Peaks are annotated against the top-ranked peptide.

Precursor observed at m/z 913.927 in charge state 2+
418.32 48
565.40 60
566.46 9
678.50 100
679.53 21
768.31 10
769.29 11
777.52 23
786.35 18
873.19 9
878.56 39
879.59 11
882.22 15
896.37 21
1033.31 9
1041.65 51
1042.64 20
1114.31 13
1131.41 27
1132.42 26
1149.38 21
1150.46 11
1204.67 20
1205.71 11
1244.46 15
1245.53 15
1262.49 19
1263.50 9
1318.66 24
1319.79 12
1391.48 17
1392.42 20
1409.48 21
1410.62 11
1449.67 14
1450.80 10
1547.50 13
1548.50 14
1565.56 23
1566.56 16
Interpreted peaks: 418.32 [y4], 565.40 [y5 +F], 678.50 [y6 +L], 777.52 [y7 +V], 878.56 [y8 +T], 1041.65 [y9 +Y], 1204.67 [y10 +Y], 1318.66 [y11 +N], 786.35 [b6], 1149.38 [b9 +YTV], 1262.49 [b10 +L], 1409.48 [b11 +F], 1565.56 [b13 +GV], 768.31 [b6-H2O], 769.29 [b6-NH3], 1033.31 [b8-NH3], 1131.41 [b9-H2O], 1244.46 [b10-H2O], 1245.53 [b10-NH3], 1449.67 [y12 or b12-NH3], 566.46 [y5 M+1], 679.53 [y6 M+1], 879.59 [y8 M+1], 1042.64 [y9 M+1], 1150.46 [b9 M+1], 1205.71 [y10 M+1], 1263.50 [b10 M+1], 1319.79 [y11 M+1], 1410.62 [b11 M+1], 1566.56 [b13 M+1]
Shortlist: {"M(+15.99)TEMNYYTVLFGVSR": "75%", "MTEM(+15.99)NYYTVLFGVSR": "20%"}
Positional isomers that this scan does not fully resolve.
Neutral mass: 1825.839 Da

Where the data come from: The sample was taken from Magallana gigas. Experimental condition: material: gill mitochondria. Protease for the digest: trypsin. The spectra were recorded with CID fragmentation. Expect fragment mass errors of up to 0.5 m/z.